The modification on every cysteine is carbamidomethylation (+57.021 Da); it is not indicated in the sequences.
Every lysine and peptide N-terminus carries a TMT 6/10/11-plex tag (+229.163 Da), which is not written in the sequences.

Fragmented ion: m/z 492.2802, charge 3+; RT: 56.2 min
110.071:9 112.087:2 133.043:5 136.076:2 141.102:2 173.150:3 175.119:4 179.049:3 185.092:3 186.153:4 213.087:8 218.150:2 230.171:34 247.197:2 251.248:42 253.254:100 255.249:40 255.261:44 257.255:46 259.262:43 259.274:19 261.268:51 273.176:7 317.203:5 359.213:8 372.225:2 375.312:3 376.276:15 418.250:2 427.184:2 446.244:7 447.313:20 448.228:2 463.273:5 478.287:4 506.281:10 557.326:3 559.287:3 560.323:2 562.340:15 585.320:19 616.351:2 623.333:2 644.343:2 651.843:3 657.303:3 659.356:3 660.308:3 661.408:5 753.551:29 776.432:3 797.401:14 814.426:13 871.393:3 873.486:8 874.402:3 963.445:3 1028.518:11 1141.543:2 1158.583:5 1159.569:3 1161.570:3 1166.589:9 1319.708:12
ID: SERPDVDAK
Confidence in the match: firm, 99%
Monoisotopic mass: 1473.8193 Da | Precursor error: -0.4 ppm | Bonds covered: 8 of 8 | Protein match: Dynein heavy chain 1, cytosolic (MGAL_10B028898, A0A8B6BRE7) | Taxon: Mytilus galloprovincialis | Observed mass: 1473.819 Da | Residues whose order the peaks leave open: none
Peak labels:
110.071 9 n/a
112.087 2 immonium R-17
133.043 5 n/a
136.076 2 n/a
141.102 2 n/a
173.150 3 n/a
175.119 4 n/a
179.049 3 n/a
185.092 3 n/a
186.153 4 n/a
213.087 8 n/a
218.150 2 n/a
230.171 34 intact tag
247.197 2 n/a
251.248 42 n/a
253.254 100 n/a
255.249 40 n/a
255.261 44 n/a
257.255 46 n/a
259.262 43 n/a
259.274 19 n/a
261.268 51 n/a
273.176 7 n/a
317.203 5 b1
359.213 8 n/a
372.225 2 n/a
375.312 3 n/a
376.276 15 y1
418.250 2 a2
427.184 2 n/a
446.244 7 b2
447.313 20 y2
448.228 2 n/a
463.273 5 n/a
478.287 4 n/a
506.281 10 n/a
557.326 3 n/a
559.287 3 n/a
560.323 2 n/a
562.340 15 y3
585.320 19 b3-17
616.351 2 n/a
623.333 2 n/a
644.343 2 n/a
651.843 3 n/a
657.303 3 n/a
659.356 3 n/a
660.308 3 n/a
661.408 5 y4
753.551 29 n/a
776.432 3 y5
797.401 14 b5-17
814.426 13 b5
871.393 3 n/a
873.486 8 y6
874.402 3 n/a
963.445 3 n/a
1028.518 11 b7
1141.543 2 n/a
1158.583 5 n/a
1159.569 3 n/a
1161.570 3 n/a
1166.589 9 n/a
1319.708 12 n/a

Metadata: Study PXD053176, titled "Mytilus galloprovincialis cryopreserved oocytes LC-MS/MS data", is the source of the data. The analysed material came from Mytilus galloprovincialis. Recorded for this sample: material: oocytes; multiplexed conditions: seawater control, DMSO 1.5 M, ethylene glycol 1.5 M, each cryoprotectant with flash freezing or monitored slow freezing; fraction: 2. Peptides were produced with trypsin as the protease. Acquisition was done on LTQ Orbitrap Elite.